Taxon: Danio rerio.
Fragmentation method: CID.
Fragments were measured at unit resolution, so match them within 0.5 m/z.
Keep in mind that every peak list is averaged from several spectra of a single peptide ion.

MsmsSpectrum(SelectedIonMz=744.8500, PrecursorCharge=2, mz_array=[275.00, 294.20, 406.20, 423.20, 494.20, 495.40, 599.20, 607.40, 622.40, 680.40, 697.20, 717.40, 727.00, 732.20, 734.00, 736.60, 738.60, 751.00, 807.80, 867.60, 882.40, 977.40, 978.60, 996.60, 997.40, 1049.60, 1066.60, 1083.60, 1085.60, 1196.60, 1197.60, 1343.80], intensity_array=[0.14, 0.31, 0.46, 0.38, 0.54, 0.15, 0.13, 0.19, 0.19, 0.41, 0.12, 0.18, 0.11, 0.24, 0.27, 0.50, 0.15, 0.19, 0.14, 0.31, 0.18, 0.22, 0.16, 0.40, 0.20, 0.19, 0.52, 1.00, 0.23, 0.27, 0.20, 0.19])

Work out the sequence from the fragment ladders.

The precursor ion (m/z 744.8500, charge 2+) has a neutral mass of 1487.685 Da.

y series from the C-terminal end, starting value H2O + H+ (19.018):
y2 294.20: +275.18 = perhaps F + K/Q, or K/Q + M(+15.99) (order unknown)
y3 423.20: +129.00 = E
y4 494.20: +71.00 = A
y5 607.40: +113.20 = L/I
y6 738.60: +131.20 = M
y7 867.60: +129.00 = E
y8 996.60: +129.00 = E
y9 1083.60: +87.00 = S
y10 1196.60: +113.00 = L/I
Subtracting the last y ion from MH+: 292.09 = perhaps E + Y (order unknown)

Starting from a proton (1.007), the b series reads from the N-terminus:
b(n) 406.20: +405.19 = a gap, not read here
b(n) 622.40: +216.20 = perhaps C + L/I, or D + T, or E + S (order unknown)
b(n) 882.40: +260.00 = perhaps E + M, or F + L/I, or L/I + M(+15.99), or P + Y (order unknown)
b(n) 1066.60: +184.20 = perhaps A + L/I, or P + S (order unknown)
Subtracting water and the last b ion from MH+: 404.08 = a gap, not read here

Sequence with mass gaps: [292.09 Da]LSEEMLAE[275.18 Da]. L is written for L/I.

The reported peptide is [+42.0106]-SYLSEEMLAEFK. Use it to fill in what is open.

292.09 Da is [+42.0106]-SY, whose residues add up to 292.106.
275.18 Da is FK, whose residues add up to 275.163.
Calculated mass 1487.685 Da; observed 1487.685 Da.

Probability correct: 0.99
Fragment annotation: 275.00 (b2-H2O); 294.20 (y2); 406.20 (b3); 423.20 (y3); 494.20 (y4); 495.40 (y4 iso1); 599.20 (y10²⁺); 607.40 (y5); 622.40 (b5); 680.40 (y11²⁺); 738.60 (y6); 867.60 (y7); 882.40 (b7); 977.40 (b8-H2O); 978.60 (b8-H2O iso1); 996.60 (y8); 997.40 (y8 iso1); 1066.60 (b9); 1083.60 (y9); 1196.60 (y10); 1197.60 (y10 iso1)